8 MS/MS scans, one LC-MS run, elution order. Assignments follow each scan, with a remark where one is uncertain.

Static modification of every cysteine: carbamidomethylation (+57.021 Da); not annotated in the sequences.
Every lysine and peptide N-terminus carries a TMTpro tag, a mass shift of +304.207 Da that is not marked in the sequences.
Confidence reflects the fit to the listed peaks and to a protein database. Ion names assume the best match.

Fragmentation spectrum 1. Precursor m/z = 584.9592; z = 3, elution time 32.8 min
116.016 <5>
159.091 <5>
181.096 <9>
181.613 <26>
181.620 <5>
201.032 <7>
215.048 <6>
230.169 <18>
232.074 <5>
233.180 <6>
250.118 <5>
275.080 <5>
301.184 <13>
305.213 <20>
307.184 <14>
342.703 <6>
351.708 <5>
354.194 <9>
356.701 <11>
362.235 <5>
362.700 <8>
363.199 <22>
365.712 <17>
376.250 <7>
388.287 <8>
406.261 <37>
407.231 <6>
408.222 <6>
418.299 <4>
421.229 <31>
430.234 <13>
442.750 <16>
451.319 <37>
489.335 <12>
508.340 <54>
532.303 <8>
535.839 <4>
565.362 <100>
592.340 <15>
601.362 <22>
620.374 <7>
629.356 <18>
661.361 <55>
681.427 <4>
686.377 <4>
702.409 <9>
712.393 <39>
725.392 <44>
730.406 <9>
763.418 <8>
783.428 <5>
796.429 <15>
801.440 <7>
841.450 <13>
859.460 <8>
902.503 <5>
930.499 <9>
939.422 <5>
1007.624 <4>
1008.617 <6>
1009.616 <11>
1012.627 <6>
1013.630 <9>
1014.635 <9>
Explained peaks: 451.319 y1, 508.340 y2, 565.362 y3, 725.392 y4, 363.199 y4^2, 796.429 y5, 406.261 b1, 592.340 b2, 661.361 b3-H3PO4, 859.460 b5-H3PO4, 939.422 b5-H2O, 930.499 b6-H3PO4, 232.074 int. AC, 275.080 int. CGG, 159.091 imm W, 305.213 intact tag
Candidate sequences:
- TWS(ph)PTACGGK	0.99
Formula: C61[13C]14H120N15[15N]4O24PS
Precursor neutral mass: 1751.856 Da

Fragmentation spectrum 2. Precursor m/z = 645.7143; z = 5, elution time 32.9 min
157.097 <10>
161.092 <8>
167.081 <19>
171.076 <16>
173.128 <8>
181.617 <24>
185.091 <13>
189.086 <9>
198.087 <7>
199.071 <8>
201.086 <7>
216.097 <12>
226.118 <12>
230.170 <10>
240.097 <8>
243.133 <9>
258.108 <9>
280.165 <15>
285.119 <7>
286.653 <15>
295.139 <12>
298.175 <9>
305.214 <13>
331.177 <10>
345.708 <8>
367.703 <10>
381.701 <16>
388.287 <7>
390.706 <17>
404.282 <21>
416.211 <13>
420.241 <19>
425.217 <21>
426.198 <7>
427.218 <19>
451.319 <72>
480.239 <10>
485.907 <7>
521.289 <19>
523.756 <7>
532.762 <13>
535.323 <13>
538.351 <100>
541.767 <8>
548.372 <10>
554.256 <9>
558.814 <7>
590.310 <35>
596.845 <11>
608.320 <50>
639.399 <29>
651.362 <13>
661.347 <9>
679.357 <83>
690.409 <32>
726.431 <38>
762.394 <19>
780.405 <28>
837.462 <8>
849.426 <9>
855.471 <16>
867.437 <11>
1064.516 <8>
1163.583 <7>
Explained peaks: 451.319 y1, 538.351 y2, 639.399 y3, 726.431 y4, 855.471 y5, 420.241 b1, 521.289 b2, 608.320 b3, 679.357 b4, 780.405 b5, 867.437 b6, 837.462 y5-H2O, 590.310 b3-H2O, 661.347 b4-H2O, 762.394 b5-H2O, 849.426 b6-H2O, 1064.516 b8-H2O, 1163.583 b9-H2O, 651.362 a4, 157.097 int. PS-CO, 161.092 int. TS-CO, 167.081 int. PS-H2O, 171.076 int. TS-H2O, 185.091 int. PS, 189.086 int. TS, 198.087 int. SQ-H2O, 201.086 int. AE, 216.097 int. SQ, 226.118 int. PQ, 240.097 int. EQ-H2O, 243.133 int. LE, 258.108 int. EQ, 280.165 int. PSL-H2O, 298.175 int. PSL, 426.198 int. PQAE, 427.218 int. PSLE, 554.256 int. PQAEQ, 305.214 intact tag
Candidate sequences:
- DTSATSQSVNGS(ph)PQAEQPSLESTSK	0.50
- DTSATSQS(ph)VNGSPQAEQPSLESTSK	0.20
- DTSATSQSVNGSPQAEQPS(ph)LESTSK	0.10
- DTSATS(ph)QSVNGSPQAEQPSLESTSK	0.10
The doubt is over which residue is modified.
Precursor neutral mass: 3223.535 Da

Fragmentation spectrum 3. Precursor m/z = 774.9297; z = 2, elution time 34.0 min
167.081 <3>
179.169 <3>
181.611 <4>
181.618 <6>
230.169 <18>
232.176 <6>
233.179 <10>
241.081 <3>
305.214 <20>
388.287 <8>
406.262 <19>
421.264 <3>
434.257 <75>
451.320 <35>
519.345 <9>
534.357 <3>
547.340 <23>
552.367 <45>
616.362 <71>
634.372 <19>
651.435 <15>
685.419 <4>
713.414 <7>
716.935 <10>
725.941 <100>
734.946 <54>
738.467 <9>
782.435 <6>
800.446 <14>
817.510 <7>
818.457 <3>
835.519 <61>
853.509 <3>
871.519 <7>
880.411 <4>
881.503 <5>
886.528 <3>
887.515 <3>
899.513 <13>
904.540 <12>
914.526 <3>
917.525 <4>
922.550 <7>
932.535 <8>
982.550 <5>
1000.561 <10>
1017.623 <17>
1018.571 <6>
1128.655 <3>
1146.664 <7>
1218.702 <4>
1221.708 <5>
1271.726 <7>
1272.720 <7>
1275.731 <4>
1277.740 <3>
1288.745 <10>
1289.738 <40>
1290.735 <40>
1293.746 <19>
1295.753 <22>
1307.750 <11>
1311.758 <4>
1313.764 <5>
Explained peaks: 451.320 y1, 552.367 y2, 651.435 y3, 738.467 y4, 835.519 y5, 434.257 b1, 547.340 b2, 534.357 y2-H2O, 817.510 y5-H2O, 904.540 y6-H3PO4, 1017.623 y7-H3PO4, 616.362 b3-H3PO4, 713.414 b4-H3PO4, 800.446 b5-H3PO4, 880.411 b5-H2O, 899.513 b6-H3PO4, 1000.561 b7-H3PO4, 406.262 a1, 519.345 a2, 725.941 precursor-H3PO4^2, 305.214 intact tag
Candidate sequences:
- EIS(ph)PSVTK	0.99
Formula: C53[13C]14H116N11[15N]4O23P
Precursor neutral mass: 1547.845 Da

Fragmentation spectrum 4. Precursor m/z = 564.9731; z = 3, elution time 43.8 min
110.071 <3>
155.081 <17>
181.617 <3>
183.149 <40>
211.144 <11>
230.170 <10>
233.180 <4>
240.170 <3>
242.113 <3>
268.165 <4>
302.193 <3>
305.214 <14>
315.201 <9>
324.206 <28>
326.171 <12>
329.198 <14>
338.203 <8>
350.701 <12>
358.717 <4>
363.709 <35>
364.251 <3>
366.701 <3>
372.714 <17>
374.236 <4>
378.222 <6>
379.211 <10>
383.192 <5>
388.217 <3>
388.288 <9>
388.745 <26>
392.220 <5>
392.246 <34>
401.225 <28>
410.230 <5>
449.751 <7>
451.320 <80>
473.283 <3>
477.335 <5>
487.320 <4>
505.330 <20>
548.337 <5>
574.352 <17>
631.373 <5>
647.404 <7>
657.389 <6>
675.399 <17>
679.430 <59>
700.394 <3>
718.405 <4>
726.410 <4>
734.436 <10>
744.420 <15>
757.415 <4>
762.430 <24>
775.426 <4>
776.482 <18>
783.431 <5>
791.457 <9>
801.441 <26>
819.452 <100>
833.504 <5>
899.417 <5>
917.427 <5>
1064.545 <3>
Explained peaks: 451.320 y1, 679.430 y3, 776.482 y4, 388.745 y4^2, 833.504 y5, 392.246 b1, 505.330 b2, 917.427 b6, 548.337 y2-H2O, 487.320 b2-H2O, 574.352 b3-H3PO4, 675.399 b4-H3PO4, 762.430 b5-H3PO4, 819.452 b6-H3PO4, 899.417 b6-H2O, 364.251 a1, 477.335 a2, 155.081 int. GP, 183.149 int. PL-CO, 211.144 int. PL, 242.113 int. SGP, 268.165 int. GPL, 326.171 int. PLD, 383.192 int. GPLD, 305.214 intact tag
Candidate sequences:
- SIS(ph)TSGPLDK	0.90
- SIST(ph)SGPLDK	0.05
The doubt is over which residue is modified.
Formula: C58[13C]14H124N13[15N]4O26P
Precursor neutral mass: 1691.897 Da

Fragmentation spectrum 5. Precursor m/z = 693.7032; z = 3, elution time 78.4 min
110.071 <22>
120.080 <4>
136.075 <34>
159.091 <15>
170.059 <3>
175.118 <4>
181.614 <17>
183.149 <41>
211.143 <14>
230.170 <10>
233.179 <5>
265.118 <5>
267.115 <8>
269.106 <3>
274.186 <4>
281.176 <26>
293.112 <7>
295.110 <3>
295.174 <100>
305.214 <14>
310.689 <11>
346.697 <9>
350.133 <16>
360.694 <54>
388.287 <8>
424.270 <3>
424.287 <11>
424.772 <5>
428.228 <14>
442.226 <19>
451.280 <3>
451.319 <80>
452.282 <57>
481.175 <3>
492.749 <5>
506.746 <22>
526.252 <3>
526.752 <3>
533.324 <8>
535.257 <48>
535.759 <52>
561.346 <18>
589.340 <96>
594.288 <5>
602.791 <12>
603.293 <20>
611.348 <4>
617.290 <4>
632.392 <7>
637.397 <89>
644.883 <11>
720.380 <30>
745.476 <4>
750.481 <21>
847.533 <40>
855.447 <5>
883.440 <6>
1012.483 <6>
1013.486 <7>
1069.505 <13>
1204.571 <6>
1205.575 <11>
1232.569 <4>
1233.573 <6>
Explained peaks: 451.319 y1, 637.397 y2, 750.481 y3, 847.533 y4, 424.270 y4^2, 452.282 b1, 589.340 b2, 295.174 b2^2, 720.380 b3, 360.694 b3^2, 883.440 b4, 442.226 b4^2, 1012.483 b5, 506.746 b5^2, 1069.505 b6, 535.257 b6^2, 1232.569 b7, 310.689 y2-NH3^2, 526.252 b6-H2O^2, 424.287 a1, 561.346 a2, 855.447 a4, 1204.571 a7, 183.149 int. PL-CO, 211.143 int. PL, 265.118 int. YE-CO, 267.115 int. MY-CO, 269.106 int. HM, 293.112 int. YE, 295.110 int. MY, 350.133 int. YEG, 481.175 int. MYEG, 110.071 imm H, 120.080 imm F, 136.075 imm Y, 159.091 imm W, 305.214 intact tag, 526.752 b6-H2O^2 iso1, 535.759 b6^2 iso1, 1013.486 b5 iso1, 1233.573 b7 iso1
Candidate sequences:
- FHMYEGYPLWK	0.99
Formula: C89[13C]14H145N17[15N]4O22S
Precursor neutral mass: 2078.088 Da

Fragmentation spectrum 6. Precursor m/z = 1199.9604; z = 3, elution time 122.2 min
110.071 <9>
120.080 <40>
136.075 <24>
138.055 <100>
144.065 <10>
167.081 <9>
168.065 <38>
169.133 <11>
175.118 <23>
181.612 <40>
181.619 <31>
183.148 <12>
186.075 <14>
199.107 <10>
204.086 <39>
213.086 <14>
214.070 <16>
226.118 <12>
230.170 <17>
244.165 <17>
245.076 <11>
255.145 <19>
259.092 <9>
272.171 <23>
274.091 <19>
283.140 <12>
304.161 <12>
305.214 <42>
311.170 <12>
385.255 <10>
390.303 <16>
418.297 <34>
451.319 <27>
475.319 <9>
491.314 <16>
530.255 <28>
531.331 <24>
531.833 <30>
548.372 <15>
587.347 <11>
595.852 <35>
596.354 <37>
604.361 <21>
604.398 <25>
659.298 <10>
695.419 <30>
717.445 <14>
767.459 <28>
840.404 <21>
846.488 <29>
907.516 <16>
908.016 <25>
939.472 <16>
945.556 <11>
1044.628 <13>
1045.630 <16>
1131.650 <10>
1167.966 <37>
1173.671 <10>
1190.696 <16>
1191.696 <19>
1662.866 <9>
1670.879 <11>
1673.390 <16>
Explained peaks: 175.118 y1, 272.171 y2, 385.255 y3, 695.419 y6, 531.331 y9^2, 1190.696 y10, 595.852 y10^2, 907.516 y16^2, 418.297 b1, 475.319 b2, 604.361 b3, 717.445 b4, 846.488 b5, 945.556 b6, 255.145 y2-NH3, 1044.628 y9-NH3, 1173.671 y10-NH3, 390.303 a1, 283.140 int. PGQ, 311.170 int. PVN, 305.214 intact tag, 531.833 y9^2 iso1, 596.354 y10^2 iso1, 908.016 y16^2 iso1, 1045.630 y9-NH3 iso1, 1191.696 y10 iso1
Candidate sequences:
- IGELEVGQMENIS(ph)PGQIIDEPIRPVNIPR	0.90
Formula: C148[13C]7H259N40[15N]2O51PS
Precursor neutral mass: 3596.859 Da

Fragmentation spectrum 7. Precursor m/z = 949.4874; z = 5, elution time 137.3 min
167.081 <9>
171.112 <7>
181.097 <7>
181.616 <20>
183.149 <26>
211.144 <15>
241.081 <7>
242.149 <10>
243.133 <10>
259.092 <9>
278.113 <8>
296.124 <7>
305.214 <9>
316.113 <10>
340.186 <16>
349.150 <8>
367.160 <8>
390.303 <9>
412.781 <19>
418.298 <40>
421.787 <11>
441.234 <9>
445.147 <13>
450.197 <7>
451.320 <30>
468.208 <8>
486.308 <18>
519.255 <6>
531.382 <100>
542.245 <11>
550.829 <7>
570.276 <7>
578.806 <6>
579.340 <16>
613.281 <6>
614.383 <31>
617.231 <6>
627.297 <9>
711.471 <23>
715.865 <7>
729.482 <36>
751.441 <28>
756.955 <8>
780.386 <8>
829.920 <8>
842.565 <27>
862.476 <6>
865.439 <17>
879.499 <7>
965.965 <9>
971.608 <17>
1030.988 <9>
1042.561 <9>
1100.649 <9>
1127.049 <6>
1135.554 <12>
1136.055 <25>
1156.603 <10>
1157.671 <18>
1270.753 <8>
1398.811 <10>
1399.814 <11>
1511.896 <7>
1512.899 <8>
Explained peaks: 451.320 y1, 614.383 y2, 751.441 y3, 879.499 y4, 1042.561 y5, 1156.603 y6, 578.806 y6^2, 965.965 y13^2, 1135.554 y16^2, 418.298 b1, 531.382 b2, 729.482 b4, 842.565 b5, 971.608 b6, 1100.649 b7, 1157.671 b8, 1270.753 b9, 1398.811 b10, 1511.896 b11, 862.476 y4-NH3, 1127.049 y16-NH3^2, 711.471 b4-H2O, 390.303 a1, 171.112 int. GL, 183.149 int. IP-CO, 211.144 int. IP, 241.081 int. EE-H2O, 242.149 int. LQ, 243.133 int. LE, 259.092 int. EE, 278.113 int. NY, 316.113 int. EEG, 340.186 int. PLE, 441.234 int. PTLE, 519.255 int. LNYQ, 542.245 int. PLESD, 570.276 int. PTLEE, 613.281 int. PLESDA, 627.297 int. PTLEEG, 305.214 intact tag, 1136.055 y16^2 iso1, 1399.814 b10 iso1, 1512.899 b11 iso1
Candidate sequences:
- IIPTLEEGLQLPS(ph)PTATSQLPLESDAVECLNYQHYK	0.65
- IIPTLEEGLQLPSPTATS(ph)QLPLESDAVECLNYQHYK	0.15
- IIPTLEEGLQLPSPT(ph)ATSQLPLESDAVECLNYQHYK	0.10
- IIPTLEEGLQLPSPTAT(ph)SQLPLESDAVECLNYQHYK	0.10
The doubt is over which residue is modified.
Precursor neutral mass: 4742.401 Da

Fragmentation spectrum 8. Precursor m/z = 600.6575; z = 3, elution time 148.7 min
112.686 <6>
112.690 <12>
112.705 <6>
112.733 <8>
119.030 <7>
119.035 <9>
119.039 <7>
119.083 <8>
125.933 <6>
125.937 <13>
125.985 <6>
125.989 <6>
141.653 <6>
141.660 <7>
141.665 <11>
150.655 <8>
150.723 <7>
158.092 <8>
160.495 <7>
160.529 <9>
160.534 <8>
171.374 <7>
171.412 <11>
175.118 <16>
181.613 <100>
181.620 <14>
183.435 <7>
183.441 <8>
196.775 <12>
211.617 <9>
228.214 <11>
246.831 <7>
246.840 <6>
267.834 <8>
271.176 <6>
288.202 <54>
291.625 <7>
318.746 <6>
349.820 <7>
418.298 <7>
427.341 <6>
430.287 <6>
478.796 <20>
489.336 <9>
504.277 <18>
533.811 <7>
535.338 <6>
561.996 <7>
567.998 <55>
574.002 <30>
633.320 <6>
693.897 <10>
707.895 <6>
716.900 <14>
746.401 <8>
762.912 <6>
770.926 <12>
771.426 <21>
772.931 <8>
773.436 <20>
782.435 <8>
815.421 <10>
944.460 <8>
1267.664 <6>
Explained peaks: 175.118 y1, 288.202 y2, 504.277 y4, 633.320 y5, 746.401 y6, 418.298 b1, 489.336 b2, 158.092 y1-NH3, 271.176 y2-NH3, 815.421 y7-H3PO4, 944.460 y8-H3PO4, 478.796 b6-H3PO4^2, 535.338 b7-H3PO4^2, 707.895 b10-H3PO4^2, 567.998 precursor-H3PO4^3
Candidate sequences:
- LAIRES(ph)IESEIR	0.99
Formula: C68[13C]7H132N19[15N]2O27P
Precursor neutral mass: 1798.951 Da

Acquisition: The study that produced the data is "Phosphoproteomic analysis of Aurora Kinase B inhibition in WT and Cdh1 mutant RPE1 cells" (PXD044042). The sample was sourced from Homo sapiens. Experimental condition: strain: RPE1; material: cells; tmt mix: wild type and Cdh1 mutant, barasertib and untreated. Digest: trypsin. Spectra were recorded on Orbitrap Eclipse using HCD fragmentation.